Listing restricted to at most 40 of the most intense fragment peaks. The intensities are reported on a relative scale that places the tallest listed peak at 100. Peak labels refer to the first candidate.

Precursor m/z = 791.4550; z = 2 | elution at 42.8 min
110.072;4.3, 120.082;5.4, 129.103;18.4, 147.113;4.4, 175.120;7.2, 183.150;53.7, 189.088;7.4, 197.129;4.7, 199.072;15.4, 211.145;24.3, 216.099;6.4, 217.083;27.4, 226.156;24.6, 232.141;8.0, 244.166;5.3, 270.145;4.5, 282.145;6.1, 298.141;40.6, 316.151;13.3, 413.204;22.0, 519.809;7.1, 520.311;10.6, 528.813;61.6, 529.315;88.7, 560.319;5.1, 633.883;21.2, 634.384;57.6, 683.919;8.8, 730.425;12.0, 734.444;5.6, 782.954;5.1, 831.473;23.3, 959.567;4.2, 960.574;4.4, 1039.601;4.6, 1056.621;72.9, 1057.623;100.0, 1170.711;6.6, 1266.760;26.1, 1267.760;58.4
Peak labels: 175.120 y1, 183.150 int. PI-CO, 189.088 a2, 197.129 int. VP, 199.072 b2-H2O, 211.145 int. PI, 216.099 int. SQ, 217.083 b2, 226.156 int. PK, 232.141 y2, 298.141 b3-H2O, 316.151 b3, 413.204 b4, 519.809 y10-H2O(2+), 528.813 y10(2+), 560.319 y5, 633.883 y12(2+), 730.425 y7, 831.473 y8, 959.567 y9, 960.574 y9+i, 1039.601 y10-NH3, 1056.621 y10, 1266.760 y12
Matches:
1. DTVPIPKTGLSQLGR	0.99
Modified residues: none | Elemental formula: C69H120N20O22 | Intensity explained: 56% | Cleavages seen: 10 of 14 | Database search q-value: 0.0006 | Protein match: Phosphoenolpyruvate carboxykinase, cytosolic [GTP] (PCK1, P35558) | Residues: 101-115

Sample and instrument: Material from Homo sapiens was analysed. Proteolysis was carried out with trypsin. Run on Q Exactive, fragmented with HCD.